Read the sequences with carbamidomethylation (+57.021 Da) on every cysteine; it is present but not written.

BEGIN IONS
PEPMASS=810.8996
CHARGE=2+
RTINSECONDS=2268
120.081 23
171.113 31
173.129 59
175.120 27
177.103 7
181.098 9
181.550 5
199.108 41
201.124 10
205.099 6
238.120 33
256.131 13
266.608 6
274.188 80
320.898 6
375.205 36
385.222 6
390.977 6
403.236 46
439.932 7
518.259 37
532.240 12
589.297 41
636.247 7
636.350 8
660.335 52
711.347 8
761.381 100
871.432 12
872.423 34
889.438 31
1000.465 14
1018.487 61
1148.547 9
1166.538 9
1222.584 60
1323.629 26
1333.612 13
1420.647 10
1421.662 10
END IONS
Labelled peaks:
* 175.120 = y1+
* 274.188 = y2+
* 403.236 = y3+
* 518.259 = y4+
* 589.297 = y5+
* 660.335 = y6+
* 761.381 = y7+
* 889.438 = y8+
* 1018.487 = y9+
* 1222.584 = y11+
* 1323.629 = y12+
* 201.124 = b2+
* 385.222 = y3-H2O+
* 871.432 = y8-H2O+
* 872.423 = y8-NH3+
* 1000.465 = y9-H2O+
* 173.129 = a2+
* 171.113 = int(PT-CO)
* 177.103 = int(GF-CO)
* 181.098 = int(PT-H2O)
* 199.108 = int(PT)
* 205.099 = int(GF)
* 238.120 = int(PTG-H2O)
* 256.131 = int(PTG)
* 532.240 = int(PTGFE)
* 120.081 = F immonium
Rank 1: TVPTGFEQTAADEVR
Probability correct: 0.99
PTMs: none; Theoretical neutral mass: 1619.7791 Da; Error: +3.4 ppm; Intensity explained: 86%; Bonds covered: 12 of 14; From protein: tRNA (guanine(6)-N(2))-methyltransferase THUMP3 (THUMPD3, Q9BV44); Taxon: Homo sapiens; Observed mass: 1619.785 Da

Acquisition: Species of origin: Homo sapiens. MS/MS fragmentation: HCD.